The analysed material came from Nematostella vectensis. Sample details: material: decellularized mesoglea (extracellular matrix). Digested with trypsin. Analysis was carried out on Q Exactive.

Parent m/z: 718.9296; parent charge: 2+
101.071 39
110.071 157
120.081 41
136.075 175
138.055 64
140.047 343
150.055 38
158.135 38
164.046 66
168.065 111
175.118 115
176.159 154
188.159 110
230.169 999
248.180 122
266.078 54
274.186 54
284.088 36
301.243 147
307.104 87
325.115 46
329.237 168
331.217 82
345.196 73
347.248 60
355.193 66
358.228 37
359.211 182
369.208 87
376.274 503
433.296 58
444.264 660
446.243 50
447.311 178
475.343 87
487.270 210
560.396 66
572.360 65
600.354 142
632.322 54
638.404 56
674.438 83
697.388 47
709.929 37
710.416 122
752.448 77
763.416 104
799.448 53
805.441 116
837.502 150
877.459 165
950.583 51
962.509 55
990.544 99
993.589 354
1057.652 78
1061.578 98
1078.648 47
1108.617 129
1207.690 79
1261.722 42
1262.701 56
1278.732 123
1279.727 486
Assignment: [+229.1629]-EQIYNIAK[+229.1629] (prob. 99%)
PTMs: a TMT 6/10/11-plex tag on the N-terminus and a TMT 6/10/11-plex tag on K8 | Formula: C60[13C]8H111N13[15N]2O18 | Precursor mass error: +0.4 ppm | Bond coverage: 7 of 7 | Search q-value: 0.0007 | Source protein: Uncharacterized protein (NEMVEDRAFT_v1g216638, A7SS70) | Protein positions: 20-27 | Species: Nematostella vectensis
Peak labels:
101.071 39 Q immonium
110.071 157 unassigned
120.081 41 unassigned
136.075 175 Y immonium
138.055 64 unassigned
140.047 343 unassigned
150.055 38 unassigned
158.135 38 unassigned
164.046 66 unassigned
168.065 111 unassigned
175.118 115 unassigned
176.159 154 unassigned
188.159 110 unassigned
230.169 999 tag ion
248.180 122 unassigned
266.078 54 unassigned
274.186 54 unassigned
284.088 36 unassigned
301.243 147 unassigned
307.104 87 unassigned
325.115 46 unassigned
329.237 168 unassigned
331.217 82 a1
345.196 73 unassigned
347.248 60 unassigned
355.193 66 unassigned
358.228 37 unassigned
359.211 182 b1
369.208 87 unassigned
376.274 503 y1
433.296 58 unassigned
444.264 660 unassigned
446.243 50 unassigned
447.311 178 y2
475.343 87 unassigned
487.270 210 b2
560.396 66 y3
572.360 65 a3
600.354 142 b3
632.322 54 unassigned
638.404 56 unassigned
674.438 83 y4
697.388 47 unassigned
709.929 37 unassigned
710.416 122 parent-NH3 2+
752.448 77 unassigned
763.416 104 b4
799.448 53 unassigned
805.441 116 unassigned
837.502 150 y5
877.459 165 b5
950.583 51 y6
962.509 55 unassigned
990.544 99 b6
993.589 354 unassigned
1057.652 78 unassigned
1061.578 98 b7
1078.648 47 y7
1108.617 129 unassigned
1207.690 79 unassigned
1261.722 42 unassigned
1262.701 56 unassigned
1278.732 123 unassigned
1279.727 486 unassigned